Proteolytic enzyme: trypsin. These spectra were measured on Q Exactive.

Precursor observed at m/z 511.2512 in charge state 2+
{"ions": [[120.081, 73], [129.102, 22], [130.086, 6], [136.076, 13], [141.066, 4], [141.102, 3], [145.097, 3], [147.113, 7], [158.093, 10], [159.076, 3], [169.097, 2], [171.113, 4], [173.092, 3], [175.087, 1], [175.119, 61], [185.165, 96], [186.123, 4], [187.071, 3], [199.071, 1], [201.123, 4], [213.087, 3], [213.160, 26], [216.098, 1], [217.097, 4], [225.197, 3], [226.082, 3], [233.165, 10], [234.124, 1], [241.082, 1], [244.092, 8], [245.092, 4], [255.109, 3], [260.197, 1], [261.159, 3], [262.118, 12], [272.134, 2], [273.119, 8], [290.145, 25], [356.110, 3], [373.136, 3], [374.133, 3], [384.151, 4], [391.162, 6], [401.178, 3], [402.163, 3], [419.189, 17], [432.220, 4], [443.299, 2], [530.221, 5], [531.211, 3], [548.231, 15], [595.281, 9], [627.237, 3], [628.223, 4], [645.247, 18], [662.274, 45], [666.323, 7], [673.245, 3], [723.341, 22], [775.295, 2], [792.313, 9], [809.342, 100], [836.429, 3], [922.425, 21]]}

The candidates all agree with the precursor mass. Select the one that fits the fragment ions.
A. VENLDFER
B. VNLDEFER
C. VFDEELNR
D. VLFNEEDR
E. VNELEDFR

Candidate D, VLFNEEDR. Count the b and y ions that match: 2 for A, 2 for B, 2 for C, 8 for D and 2 for E.

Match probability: 0.99
Peak annotations:
y6: 809.342
a2: 185.165
imm. F: 120.081
y1: 175.119
y5: 662.274
b2: 213.160
y2: 290.145
y7: 922.425
y5-NH3: 645.247
y3: 419.189
y4: 548.231
internal FN: 262.118
internal LF-CO: 233.165
y1-NH3: 158.093
y6-NH3: 792.313
y2-NH3: 273.119
internal NE: 244.092
internal FNE: 391.162
y4-H2O: 530.221
y3-NH3: 402.163
internal NEE: 373.136
internal LF: 261.159
internal NE-H2O: 226.082
y3-H2O: 401.178
y2-H2O: 272.134
internal FN-CO: 234.124
internal NE-CO: 216.098